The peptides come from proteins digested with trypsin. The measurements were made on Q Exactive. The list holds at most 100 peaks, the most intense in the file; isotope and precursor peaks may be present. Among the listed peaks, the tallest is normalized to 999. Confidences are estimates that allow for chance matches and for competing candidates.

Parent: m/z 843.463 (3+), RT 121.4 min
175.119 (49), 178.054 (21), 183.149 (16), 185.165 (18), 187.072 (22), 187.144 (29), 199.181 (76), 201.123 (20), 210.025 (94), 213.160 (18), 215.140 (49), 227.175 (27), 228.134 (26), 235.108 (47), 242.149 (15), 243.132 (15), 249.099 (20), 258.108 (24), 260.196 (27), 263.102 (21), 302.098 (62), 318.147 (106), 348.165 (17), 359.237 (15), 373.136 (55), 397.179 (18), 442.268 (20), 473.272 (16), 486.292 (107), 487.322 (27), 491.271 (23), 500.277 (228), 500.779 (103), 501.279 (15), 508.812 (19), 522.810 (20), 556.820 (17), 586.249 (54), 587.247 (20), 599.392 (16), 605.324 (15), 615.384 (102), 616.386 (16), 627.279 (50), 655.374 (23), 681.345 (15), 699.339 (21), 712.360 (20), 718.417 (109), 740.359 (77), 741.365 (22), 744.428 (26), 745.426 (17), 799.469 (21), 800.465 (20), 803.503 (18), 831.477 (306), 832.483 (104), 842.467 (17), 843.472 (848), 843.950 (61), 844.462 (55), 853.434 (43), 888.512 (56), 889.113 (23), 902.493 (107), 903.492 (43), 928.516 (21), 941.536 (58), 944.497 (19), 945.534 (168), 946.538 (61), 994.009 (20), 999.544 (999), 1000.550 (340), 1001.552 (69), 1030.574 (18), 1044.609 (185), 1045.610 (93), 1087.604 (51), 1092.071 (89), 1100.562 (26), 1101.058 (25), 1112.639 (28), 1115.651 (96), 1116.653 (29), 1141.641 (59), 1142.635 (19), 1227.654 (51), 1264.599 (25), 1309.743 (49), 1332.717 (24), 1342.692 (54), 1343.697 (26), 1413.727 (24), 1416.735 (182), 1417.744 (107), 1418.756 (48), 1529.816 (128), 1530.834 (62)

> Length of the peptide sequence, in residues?
25 residues long.

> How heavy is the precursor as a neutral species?
Evaluating 3 × (m/z − 1.00728) gives 2527.367 Da.

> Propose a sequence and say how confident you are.
KLAEYLIGGVAADDLPASEGANILK, high, 99%

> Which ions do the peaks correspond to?
internal AD = 187.072, y3++ = 187.144, internal LI-CO = 199.181, internal LI = 227.175, internal NI = 228.134, internal VAA = 242.149, internal AAD = 258.108, y2 = 260.196, internal ADD = 302.098, internal AADD = 373.136, b4 = 442.268, b9++ = 473.272, y4 = 487.322, y10-H2O++ = 491.271, y10++ = 500.277, y10++ iso1 = 500.779, y10++ iso2 = 501.279, b10++ = 522.810, y11++ = 556.820, b5 = 605.324, y6 = 615.384, y6 iso1 = 616.386, b6 = 718.417, y7 = 744.428, y7 iso1 = 745.426, b8 = 888.512, y9 = 902.493, y9 iso1 = 903.492, b9-NH3 = 928.516, b9 = 945.534, b9 iso1 = 946.538, y10 = 999.544, y10 iso1 = 1000.550, y10 iso2 = 1001.552, b10 = 1044.609, b10 iso1 = 1045.610, y11 = 1112.639, b11 = 1115.651, b11 iso1 = 1116.653, y12 = 1227.654, y13 = 1342.692, y13 iso1 = 1343.697, y14 = 1413.727, b14 = 1416.735, b14 iso1 = 1417.744, b14 iso2 = 1418.756, b15 = 1529.816

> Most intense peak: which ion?
m/z 999.544 is identified as y10, representing the last 10 residues (PASEGANILK), charge 1+.

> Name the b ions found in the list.
b4, b5, b6, b8, b9, b10, b11, b14 and b15.